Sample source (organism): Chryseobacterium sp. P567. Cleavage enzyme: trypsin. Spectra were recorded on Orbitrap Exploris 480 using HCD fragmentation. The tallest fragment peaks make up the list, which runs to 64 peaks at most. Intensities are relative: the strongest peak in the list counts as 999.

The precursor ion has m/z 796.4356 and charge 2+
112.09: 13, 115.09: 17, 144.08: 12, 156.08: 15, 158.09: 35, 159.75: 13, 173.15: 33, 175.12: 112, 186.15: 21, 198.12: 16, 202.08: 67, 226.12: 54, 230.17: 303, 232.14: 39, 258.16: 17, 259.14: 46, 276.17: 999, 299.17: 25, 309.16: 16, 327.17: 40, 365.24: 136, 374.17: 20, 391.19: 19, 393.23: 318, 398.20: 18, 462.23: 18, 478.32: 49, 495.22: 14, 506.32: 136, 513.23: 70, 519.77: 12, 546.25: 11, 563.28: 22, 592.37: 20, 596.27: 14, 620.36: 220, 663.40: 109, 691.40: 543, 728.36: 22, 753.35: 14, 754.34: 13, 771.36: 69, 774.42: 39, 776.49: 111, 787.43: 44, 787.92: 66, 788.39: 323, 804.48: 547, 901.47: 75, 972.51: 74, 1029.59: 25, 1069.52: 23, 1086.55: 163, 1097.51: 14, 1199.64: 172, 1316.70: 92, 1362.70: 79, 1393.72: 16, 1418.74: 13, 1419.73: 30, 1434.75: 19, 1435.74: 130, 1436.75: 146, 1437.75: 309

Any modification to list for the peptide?
Yes, it bears a TMT 6/10/11-plex tag on the N-terminus.

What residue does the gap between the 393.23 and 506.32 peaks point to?
The gap comes to 113.09. The residue that fits is leucine or isoleucine (L/I), residue mass 113.08.

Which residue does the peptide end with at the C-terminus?
The residue is arginine (R).

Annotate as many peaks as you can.
ion	m/z
y2	276.17
b5	804.48
b4	691.40
y7	788.39
b1	393.23
cleaved tag	230.17
b3	620.36
y11	1199.64
y10	1086.55
a1	365.24
b2	506.32
y1	175.12
a5	776.49
a4	663.40
b10	1316.70
y8	901.47
y9	972.51
internal PQTAD	513.23
y7-NH3	771.36
p-NH3++	787.92
internal PQ	226.12
a2	478.32
y2-NH3	259.14
p-H2O++	787.43
internal PQT	327.17
y1-NH3	158.09
internal INA	299.17
b7	1029.59
y10-NH3	1069.52
y5	563.28
a3	592.37
y3-NH3	374.17
y3	391.19
y4	462.23
internal PQTA	398.20
y2-H2O	258.16
internal PQ-CO	198.12
internal PQT-H2O	309.16
imm R-NH3	112.09
y5-NH3	546.25

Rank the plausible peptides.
{"(+229.16)-YINAIPQTADTR": "99%"}